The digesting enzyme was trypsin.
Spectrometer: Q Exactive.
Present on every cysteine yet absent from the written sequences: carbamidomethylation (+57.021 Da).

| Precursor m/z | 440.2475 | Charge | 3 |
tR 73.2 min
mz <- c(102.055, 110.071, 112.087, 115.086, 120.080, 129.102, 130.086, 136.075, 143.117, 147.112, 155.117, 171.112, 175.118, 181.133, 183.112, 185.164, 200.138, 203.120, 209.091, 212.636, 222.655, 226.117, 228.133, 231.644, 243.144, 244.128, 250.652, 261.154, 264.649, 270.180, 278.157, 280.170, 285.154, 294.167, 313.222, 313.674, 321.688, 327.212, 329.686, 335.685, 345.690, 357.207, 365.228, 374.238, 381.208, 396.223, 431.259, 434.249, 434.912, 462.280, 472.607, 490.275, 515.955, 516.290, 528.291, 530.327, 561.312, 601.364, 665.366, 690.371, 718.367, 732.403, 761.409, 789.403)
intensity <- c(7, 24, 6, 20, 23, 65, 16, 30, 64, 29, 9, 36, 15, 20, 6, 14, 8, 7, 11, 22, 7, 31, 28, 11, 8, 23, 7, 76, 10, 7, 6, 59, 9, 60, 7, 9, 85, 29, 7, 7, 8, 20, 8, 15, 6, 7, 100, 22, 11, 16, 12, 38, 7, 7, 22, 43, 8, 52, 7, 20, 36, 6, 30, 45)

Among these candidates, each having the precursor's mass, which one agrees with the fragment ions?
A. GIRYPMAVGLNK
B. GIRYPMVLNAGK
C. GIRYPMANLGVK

Choose A, GIRYPMAVGLNK.

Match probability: 99%
Fragment assignments: 112.087 (Imm-R-NH3), 129.102 (y(1)-H2O), 130.086 (y(1)-NH3), 136.075 (Imm-Y), 143.117 (a(2)), 147.112 (y(1)), 171.112 (b(2)), 200.138 (internal LN-CO), 228.133 (internal LN), 243.144 (y(2)-H2O), 244.128 (y(2)-NH3), 261.154 (y(2)), 270.180 (internal VGL), 285.154 (internal GLN), 294.167 (b(5) 2+), 327.212 (b(3)), 374.238 (y(3)), 431.259 (y(4)), 462.280 (a(4)), 490.275 (b(4)), 530.327 (y(5)), 601.364 (y(6)), 690.371 (a(6)), 718.367 (b(6)), 732.403 (y(7)), 761.409 (a(7)), 789.403 (b(7))